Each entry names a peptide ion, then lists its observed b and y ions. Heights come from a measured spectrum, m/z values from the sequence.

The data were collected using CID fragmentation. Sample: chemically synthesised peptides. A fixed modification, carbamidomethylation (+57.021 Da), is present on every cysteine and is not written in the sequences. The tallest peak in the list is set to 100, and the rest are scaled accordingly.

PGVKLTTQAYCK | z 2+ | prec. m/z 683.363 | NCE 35
254.150 18 b3
307.143 24 y2
349.216 3 b7++
382.245 23 b4
413.245 1 b8++
448.764 3 b9++
470.207 20 y3
495.329 20 b5
530.295 2 b10++
541.244 19 y4
556.792 19 y9++
596.377 17 b6
606.326 14 y10++
610.311 3 b11++
634.837 23 y11++
669.302 11 y5
697.424 5 b7
770.350 32 y6
825.483 17 b8
871.398 99 y7
896.520 23 b9
984.482 100 y8
1059.583 42 b10
1112.577 27 y9
1211.645 2 y10
1219.614 15 b11
1268.667 2 y11

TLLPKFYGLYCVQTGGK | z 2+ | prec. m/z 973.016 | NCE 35
362.203 2 y4
490.262 2 y5
589.330 2 y6
700.439 4 b6
749.361 6 y7
760.882 4 y13++
792.418 1 b13++
809.408 100 y14++
863.503 6 b7
865.950 24 y15++
899.963 1 b16++
912.424 9 y8
920.524 3 b8
922.492 1 y16++
1025.508 3 y9
1033.608 2 b9
1082.530 15 y10
1196.671 2 b10
1245.593 16 y11
1356.702 1 b11
1392.662 15 y12
1455.771 2 b12
1520.757 2 y13
1583.829 2 b13
1617.809 11 y14

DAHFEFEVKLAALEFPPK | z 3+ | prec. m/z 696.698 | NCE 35
244.166 5 y2
244.647 12 y4++
324.130 13 b3
341.218 28 y3
365.710 7 y6++
436.747 5 y8++
438.680 3 b7++
471.199 7 b4
488.287 32 y4
493.289 4 y9++
552.261 7 b9++
557.337 11 y10++
600.241 28 b5
606.871 47 y11++
608.803 12 b10++
617.329 13 y5
644.322 18 b11++
671.392 5 y12++
679.841 14 b12++
730.413 20 y6
736.383 7 b13++
744.927 12 y13++
747.310 7 b6
800.904 14 b14++
801.451 42 y7
809.448 21 y14++
872.488 50 y8
874.438 21 b15++
876.352 36 b7
882.982 58 y15++
922.965 100 b16++
951.512 11 y16++
971.491 3 b17++
975.421 46 b8
985.572 41 y9
987.030 21 y17++
1103.516 11 b9
1113.667 3 y10

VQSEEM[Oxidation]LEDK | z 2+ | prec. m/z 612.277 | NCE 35
228.134 23 b2
262.140 6 y2
315.166 3 b3
391.182 4 y3
444.209 2 b4
504.266 4 y4
562.742 13 y9++
573.251 1 b5
651.302 4 y5
720.287 1 b6
780.344 8 y6
833.371 3 b7
909.387 10 y7
962.414 5 b8
996.419 100 y8
1077.440 3 b9